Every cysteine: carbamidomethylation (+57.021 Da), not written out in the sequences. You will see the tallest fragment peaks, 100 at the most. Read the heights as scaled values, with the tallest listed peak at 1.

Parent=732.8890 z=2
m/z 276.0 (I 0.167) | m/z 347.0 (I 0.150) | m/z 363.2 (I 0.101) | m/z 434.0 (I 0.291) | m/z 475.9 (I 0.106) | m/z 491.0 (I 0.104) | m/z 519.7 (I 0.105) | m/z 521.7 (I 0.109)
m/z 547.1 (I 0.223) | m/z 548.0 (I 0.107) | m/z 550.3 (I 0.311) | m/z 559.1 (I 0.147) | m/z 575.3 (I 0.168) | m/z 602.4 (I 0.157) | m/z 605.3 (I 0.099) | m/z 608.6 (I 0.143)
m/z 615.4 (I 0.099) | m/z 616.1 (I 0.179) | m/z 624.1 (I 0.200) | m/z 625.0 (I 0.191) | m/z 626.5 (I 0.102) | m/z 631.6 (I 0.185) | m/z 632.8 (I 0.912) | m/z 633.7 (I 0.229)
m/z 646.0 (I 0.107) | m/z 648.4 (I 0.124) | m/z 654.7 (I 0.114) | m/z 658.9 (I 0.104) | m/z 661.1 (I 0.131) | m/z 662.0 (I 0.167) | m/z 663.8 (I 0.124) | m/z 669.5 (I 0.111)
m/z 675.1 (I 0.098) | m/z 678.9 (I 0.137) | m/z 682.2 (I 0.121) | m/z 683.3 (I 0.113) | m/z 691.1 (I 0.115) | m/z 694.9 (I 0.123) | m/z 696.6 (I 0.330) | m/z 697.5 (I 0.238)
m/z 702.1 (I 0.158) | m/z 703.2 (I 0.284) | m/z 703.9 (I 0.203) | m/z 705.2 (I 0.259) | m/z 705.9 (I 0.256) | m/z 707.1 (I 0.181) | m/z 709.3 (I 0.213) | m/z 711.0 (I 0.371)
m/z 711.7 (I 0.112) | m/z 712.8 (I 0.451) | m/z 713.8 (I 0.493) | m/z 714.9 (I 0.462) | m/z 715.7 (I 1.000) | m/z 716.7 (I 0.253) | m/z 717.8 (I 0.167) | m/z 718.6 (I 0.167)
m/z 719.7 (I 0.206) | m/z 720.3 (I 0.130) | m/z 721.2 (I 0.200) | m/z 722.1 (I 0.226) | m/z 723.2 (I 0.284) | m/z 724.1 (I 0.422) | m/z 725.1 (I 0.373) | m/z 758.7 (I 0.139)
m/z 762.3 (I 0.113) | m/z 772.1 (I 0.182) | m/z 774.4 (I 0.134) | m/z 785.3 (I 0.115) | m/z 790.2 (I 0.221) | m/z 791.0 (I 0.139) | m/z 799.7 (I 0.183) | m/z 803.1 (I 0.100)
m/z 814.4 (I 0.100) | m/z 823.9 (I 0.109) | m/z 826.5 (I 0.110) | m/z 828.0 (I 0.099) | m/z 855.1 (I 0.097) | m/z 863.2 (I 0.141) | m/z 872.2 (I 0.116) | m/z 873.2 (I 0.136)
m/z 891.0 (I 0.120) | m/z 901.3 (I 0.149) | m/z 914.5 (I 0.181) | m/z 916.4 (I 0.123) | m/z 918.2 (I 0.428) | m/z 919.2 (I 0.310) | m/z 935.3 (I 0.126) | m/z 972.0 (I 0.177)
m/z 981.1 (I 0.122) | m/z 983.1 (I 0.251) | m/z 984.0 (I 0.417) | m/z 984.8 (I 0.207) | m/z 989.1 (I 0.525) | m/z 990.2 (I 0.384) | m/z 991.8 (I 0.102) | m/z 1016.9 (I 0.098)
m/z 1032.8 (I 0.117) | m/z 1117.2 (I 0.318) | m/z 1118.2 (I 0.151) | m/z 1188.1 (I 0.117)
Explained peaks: 347.0 -> y(3), 434.0 -> y(4), 662.0 -> y(6), 790.2 -> y(7), 989.1 -> y(9), 1117.2 -> y(10), 632.8 -> y(11) 2+, 475.9 -> b(4), 675.1 -> b(6), 803.1 -> b(7), 547.1 -> y(5) or b(5), 918.2 -> y(8) or b(8), 791.0 -> y(7) iso1, 990.2 -> y(9) iso1
Best candidate: LSFQAQQDISSLK (50%); alternatively LSFQAQQDISSIK (50%)
These differ only by I and L, which have the same mass.
Neutral mass: 1463.763 Da

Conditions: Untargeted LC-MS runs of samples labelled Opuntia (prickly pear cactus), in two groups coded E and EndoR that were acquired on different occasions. Proteins were cut into peptides with trypsin. Fragmentation was done with CID. Expect fragment mass errors of up to 0.5 m/z.